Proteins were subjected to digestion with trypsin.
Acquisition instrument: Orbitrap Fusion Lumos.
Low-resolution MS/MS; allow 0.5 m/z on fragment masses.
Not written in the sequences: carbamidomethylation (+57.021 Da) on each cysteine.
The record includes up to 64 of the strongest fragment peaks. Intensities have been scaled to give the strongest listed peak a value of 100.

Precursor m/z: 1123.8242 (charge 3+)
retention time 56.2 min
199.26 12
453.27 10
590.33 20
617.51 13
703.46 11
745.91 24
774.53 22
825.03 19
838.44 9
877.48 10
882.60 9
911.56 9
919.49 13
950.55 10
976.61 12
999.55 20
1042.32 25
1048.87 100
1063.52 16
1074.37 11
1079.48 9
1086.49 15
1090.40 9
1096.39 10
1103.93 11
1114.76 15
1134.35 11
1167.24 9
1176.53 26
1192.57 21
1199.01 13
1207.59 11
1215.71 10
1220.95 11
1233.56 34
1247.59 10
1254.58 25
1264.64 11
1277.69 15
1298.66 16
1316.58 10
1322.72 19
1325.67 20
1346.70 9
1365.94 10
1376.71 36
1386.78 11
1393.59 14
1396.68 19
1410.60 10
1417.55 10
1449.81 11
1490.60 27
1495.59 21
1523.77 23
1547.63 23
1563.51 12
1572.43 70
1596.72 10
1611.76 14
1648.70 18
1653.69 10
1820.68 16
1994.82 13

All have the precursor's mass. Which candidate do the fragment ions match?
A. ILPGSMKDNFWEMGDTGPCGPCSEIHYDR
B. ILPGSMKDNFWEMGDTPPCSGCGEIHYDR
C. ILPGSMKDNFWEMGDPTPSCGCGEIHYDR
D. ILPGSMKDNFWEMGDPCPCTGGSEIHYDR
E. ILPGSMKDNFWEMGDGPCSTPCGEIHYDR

A, that is, ILPGSMKDNFWEMGDTGPCGPCSEIHYDR.

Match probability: 99%
Fragment annotation: 1048.87 (y27(3+)); 1572.43 (y27(2+)); 1233.56 (y10); 1490.60 (y12); 1176.53 (y9); 745.91 (y12(2+)); 1523.77 (y26(2+)); 1547.63 (y13); 774.53 (y13(2+)); 1495.59 (y25(2+)); 590.33 (y4); 825.03 (y14(2+)); 1648.70 (y14); 1820.68 (y16); 1086.49 (b10-NH3 or y28(3+)); 1393.59 (y11); 617.51 (y10(2+)); 919.49 (y7); 976.61 (y17(2+)); 199.26 (a2); 703.46 (y5); 1207.59 (y20(2+)); 1134.35 (y19(2+)); 1264.64 (y21(2+)); 453.27 (y3); 1079.48 (y8); 882.60 (y15(2+))